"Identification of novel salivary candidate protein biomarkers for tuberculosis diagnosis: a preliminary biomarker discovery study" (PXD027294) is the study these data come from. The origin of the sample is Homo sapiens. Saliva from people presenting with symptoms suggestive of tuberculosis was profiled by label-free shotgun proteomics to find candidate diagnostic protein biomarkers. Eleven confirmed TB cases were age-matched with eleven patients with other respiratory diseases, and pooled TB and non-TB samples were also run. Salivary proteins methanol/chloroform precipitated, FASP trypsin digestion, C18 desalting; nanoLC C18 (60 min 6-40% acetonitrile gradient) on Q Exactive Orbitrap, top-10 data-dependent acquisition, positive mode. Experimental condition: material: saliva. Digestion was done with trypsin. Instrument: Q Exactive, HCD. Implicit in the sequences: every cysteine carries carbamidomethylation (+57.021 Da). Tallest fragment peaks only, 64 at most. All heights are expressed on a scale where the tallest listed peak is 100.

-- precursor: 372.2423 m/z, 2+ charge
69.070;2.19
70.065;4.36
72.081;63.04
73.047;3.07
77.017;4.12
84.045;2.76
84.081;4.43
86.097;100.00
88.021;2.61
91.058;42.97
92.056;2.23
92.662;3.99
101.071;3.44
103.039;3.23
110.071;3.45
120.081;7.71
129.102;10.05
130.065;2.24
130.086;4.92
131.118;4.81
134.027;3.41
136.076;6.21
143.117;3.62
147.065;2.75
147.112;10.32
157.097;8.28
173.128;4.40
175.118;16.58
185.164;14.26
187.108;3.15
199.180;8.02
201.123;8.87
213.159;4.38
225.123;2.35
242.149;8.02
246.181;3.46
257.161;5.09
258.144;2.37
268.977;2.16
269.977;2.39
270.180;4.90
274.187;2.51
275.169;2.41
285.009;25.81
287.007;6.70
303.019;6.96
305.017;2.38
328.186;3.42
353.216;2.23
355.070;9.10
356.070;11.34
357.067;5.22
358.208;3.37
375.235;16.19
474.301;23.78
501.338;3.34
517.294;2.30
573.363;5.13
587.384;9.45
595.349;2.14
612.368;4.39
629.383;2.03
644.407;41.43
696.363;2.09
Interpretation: LVGVSLR, probability 0.70
Neutral mass: 742.470 Da
Marked peaks:
immonium V 72.08
immonium L/I 86.10
internal VG-CO 129.10
internal VG 157.10
internal SL-CO 173.13
y1 175.12
a2 185.16
internal VS 187.11
internal SL 201.12
b2 213.16
y5-H2O++ 257.16
b3 270.18
y3-NH3 358.21
y3 375.24
y4 474.30